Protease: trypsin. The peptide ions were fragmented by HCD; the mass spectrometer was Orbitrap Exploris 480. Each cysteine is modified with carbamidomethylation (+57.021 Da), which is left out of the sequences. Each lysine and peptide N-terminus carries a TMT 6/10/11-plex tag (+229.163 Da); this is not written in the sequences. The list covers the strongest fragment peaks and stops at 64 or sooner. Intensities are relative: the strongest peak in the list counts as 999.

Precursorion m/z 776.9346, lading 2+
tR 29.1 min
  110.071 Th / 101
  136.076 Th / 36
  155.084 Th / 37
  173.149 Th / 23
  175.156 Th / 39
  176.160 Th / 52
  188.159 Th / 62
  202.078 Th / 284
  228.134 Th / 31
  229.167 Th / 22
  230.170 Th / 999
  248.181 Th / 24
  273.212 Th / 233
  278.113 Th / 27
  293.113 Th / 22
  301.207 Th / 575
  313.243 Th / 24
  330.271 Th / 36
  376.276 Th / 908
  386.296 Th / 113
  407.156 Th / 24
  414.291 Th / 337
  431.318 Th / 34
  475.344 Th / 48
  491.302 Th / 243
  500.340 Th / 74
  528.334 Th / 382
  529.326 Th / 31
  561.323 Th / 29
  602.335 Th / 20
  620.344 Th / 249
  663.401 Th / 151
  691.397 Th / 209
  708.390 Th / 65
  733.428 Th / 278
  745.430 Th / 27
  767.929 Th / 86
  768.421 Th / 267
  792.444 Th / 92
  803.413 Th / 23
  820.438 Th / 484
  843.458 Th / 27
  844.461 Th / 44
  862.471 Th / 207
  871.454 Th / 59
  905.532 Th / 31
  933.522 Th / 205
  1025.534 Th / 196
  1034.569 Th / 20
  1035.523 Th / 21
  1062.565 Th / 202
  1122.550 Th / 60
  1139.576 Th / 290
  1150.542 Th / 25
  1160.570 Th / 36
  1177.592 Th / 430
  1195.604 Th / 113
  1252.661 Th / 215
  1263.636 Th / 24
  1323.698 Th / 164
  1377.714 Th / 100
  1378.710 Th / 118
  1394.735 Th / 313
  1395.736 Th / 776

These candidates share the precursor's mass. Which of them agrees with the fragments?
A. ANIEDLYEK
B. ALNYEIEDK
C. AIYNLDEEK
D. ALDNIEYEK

The answer is B.

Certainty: 99%
Fragment annotation:
* 136.076 = Y immonium
* 228.134 = int(LN)
* 230.170 = cleaved tag
* 273.212 = a1
* 278.113 = int(NY)
* 293.113 = int(YE)
* 301.207 = b1
* 376.276 = y1
* 386.296 = a2
* 407.156 = int(NYE)
* 414.291 = b2
* 491.302 = y2
* 500.340 = a3
* 528.334 = b3
* 602.335 = y3-18
* 620.344 = y3
* 663.401 = a4
* 691.397 = b4
* 733.428 = y4
* 767.929 = parent-18^2
* 768.421 = parent-17^2
* 792.444 = a5
* 803.413 = b5-17
* 820.438 = b5
* 844.461 = y5-18
* 862.471 = y5
* 905.532 = a6
* 933.522 = b6
* 1025.534 = y6
* 1034.569 = a7
* 1062.565 = b7
* 1122.550 = y7-17
* 1139.576 = y7
* 1160.570 = b8-17
* 1177.592 = b8
* 1252.661 = y8